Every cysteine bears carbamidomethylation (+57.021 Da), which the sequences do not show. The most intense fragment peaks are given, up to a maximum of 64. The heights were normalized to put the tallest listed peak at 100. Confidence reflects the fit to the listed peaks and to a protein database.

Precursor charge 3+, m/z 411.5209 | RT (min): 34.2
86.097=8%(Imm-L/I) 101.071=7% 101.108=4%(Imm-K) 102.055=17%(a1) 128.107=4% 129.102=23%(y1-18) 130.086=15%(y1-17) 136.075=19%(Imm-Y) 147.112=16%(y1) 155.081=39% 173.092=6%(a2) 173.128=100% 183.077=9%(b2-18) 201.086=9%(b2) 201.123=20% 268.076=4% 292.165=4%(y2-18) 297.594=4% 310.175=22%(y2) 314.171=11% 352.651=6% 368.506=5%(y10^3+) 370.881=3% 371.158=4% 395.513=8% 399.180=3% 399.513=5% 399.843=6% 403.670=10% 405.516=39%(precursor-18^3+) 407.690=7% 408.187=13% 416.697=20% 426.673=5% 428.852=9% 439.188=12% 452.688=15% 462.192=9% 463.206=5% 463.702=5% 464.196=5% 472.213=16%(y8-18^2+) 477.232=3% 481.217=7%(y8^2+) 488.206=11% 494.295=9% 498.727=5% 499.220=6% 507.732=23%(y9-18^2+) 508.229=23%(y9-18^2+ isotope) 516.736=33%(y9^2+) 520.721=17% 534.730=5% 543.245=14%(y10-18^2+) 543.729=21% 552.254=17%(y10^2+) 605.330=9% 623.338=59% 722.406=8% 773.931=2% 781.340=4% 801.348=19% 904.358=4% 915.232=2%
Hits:
  EAAENSLVAYK with a calcium ion in place of two protons (+37.947 Da); the site is not settled - 90%
Protein: 14-3-3 protein epsilon (Ywhae, P62259); Protein positions: 143-153; Measured neutral mass: 1231.541 Da

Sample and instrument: Biological source: Mus musculus. The study combines metabolic labelling of live mice with heavy lysine (K6) and proteomic profiling to measure protein turnover and abundance in brain and spinal cord. Mouse models of neurodegeneration (TgCRND8, App NL-F knockin, SOD1-G93A) at presymptomatic and symptomatic ages are compared with age-matched wild-type mice, and ageing wild-type mice are also compared. Sample conditions: medium: heavy lysine (13C6-lysine) diet. Proteins were proteolysed with trypsin. The measurements used Q Exactive as the mass spectrometer and HCD for fragmentation.